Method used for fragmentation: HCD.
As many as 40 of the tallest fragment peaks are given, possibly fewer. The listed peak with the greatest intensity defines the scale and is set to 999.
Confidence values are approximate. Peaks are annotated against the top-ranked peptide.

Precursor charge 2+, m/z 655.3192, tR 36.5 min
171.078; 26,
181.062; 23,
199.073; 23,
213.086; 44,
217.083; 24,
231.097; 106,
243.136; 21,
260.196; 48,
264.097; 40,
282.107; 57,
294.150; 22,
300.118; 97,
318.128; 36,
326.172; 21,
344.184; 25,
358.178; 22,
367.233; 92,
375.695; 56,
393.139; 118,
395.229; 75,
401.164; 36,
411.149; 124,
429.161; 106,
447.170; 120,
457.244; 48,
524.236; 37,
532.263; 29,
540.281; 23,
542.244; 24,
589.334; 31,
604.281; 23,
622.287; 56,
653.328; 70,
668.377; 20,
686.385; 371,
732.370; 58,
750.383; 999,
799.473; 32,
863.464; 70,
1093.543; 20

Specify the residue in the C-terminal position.
Lysine, i.e. K.

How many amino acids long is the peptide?
The peptide is 11 residues long.

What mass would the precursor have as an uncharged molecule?
From (m/z − 1.00728) × 2 we get 1308.624 Da.

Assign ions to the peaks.
294.150 (y2 +M[Oxidation]K), 653.328 (y5 +PYV), 750.383 (y6 +P), 375.695 (y6²⁺), 863.464 (y7 +I), 1093.543 (y9 +TE), 217.083 (b2 +ES), 318.128 (b3 +T), 447.170 (b4 +E), 589.334 (y5-CH4SO), 686.385 (y6-CH4SO), 799.473 (y7-CH4SO), 199.073 (b2-H2O), 300.118 (b3-H2O), 429.161 (b4-H2O), 542.244 (b5-H2O), 213.086 (internal-TE-H2O), 231.097 (internal-TE), 358.178 (internal-PPY), 457.244 (internal-PPYV), 604.281 (internal-PPYVM[Oxidation])

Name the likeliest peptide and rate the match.
ESTEIPPYVM[Oxidation]K (99%)

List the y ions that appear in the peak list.
y2, y5, y6, y7 and y9.